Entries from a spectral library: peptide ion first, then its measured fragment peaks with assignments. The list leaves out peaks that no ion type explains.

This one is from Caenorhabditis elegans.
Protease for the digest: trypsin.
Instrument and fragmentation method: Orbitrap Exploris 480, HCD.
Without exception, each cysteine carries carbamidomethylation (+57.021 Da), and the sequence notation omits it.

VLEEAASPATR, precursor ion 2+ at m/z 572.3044
141.101 30 int PA-CO
169.096 30 int PA
175.118 31 y1
185.164 98 a2
201.086 8 int EA
213.158 59 b2
215.138 10 int LE-CO
231.096 6 int EE-CO
243.132 20 int LE
259.091 12 int EE
312.119 9 int EEA-H2O
330.127 7 int EEA
342.200 14 b3
372.177 8 int LEE
444.255 40 y4
471.241 7 b4
531.286 45 y5
602.323 59 y6
673.360 63 y7
802.400 74 y8
913.434 10 y9-H2O
931.442 100 y9
1044.528 9 y10
How sure: 99%

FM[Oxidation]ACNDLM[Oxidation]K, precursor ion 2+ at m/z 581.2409
120.080 100 immonium F
129.101 24 y1-H2O
130.086 11 y1-NH3
147.112 22 y1
230.148 7 y2-CH4SO
231.111 28 b2-CH4SO
276.135 4 y2-H2O
294.146 21 y2
295.110 38 b2
302.149 5 b3-CH4SO
343.233 4 y3-CH4SO
366.145 8 b3
398.669 3 y6++
407.232 10 y3
461.144 7 int ACND
475.704 14 y8-CH4SO++
507.703 7 y8++
522.258 6 y4
549.238 20 precursor-CH4SO++
636.303 10 y5
691.244 4 b6-CH4SO
732.332 14 y6-CH4SO
755.243 4 b6
796.328 18 y6
803.368 63 y7-CH4SO
867.364 66 y7
950.401 12 y8-CH4SO
1014.409 8 y8
How sure: 99%

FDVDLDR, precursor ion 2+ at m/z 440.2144
120.080 100 immonium F
158.092 3 y1-NH3
175.118 22 y1
187.107 4 int DV-CO
215.102 2 int DV
235.106 19 a2
263.101 20 b2
273.118 3 y2-NH3
290.145 2 y2
330.129 2 int DVD
386.205 2 y3-NH3
403.228 22 y3
501.229 1 y4-NH3
518.255 30 y4
617.323 41 y5
714.334 3 y6-H2O
732.348 42 y6
How sure: 99%

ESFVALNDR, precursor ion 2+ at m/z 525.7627
120.080 81 immonium F
143.117 6 int VA-CO
171.112 4 int VA
175.118 21 y1
189.086 7 a2
199.070 13 b2-H2O
207.112 5 int SF-CO
217.080 8 b2
219.148 14 int FV-CO
235.107 4 int SF
247.144 5 int FV
346.138 15 b3-H2O
364.149 6 b3
404.185 15 y3
445.208 8 b4-H2O
516.247 4 b5-H2O
517.271 35 y4
588.307 100 y5
687.376 39 y6
834.444 17 y7
921.475 4 y8
How sure: 99%

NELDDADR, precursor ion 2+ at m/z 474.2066
175.118 39 y1
216.096 56 a2
226.082 16 b2-H2O
244.091 37 b2
273.118 7 y2-NH3
290.144 7 y2
357.174 8 b3
361.182 26 y3
476.209 38 y4
591.234 73 y5
704.317 100 y6
833.365 10 y7
How sure: 99%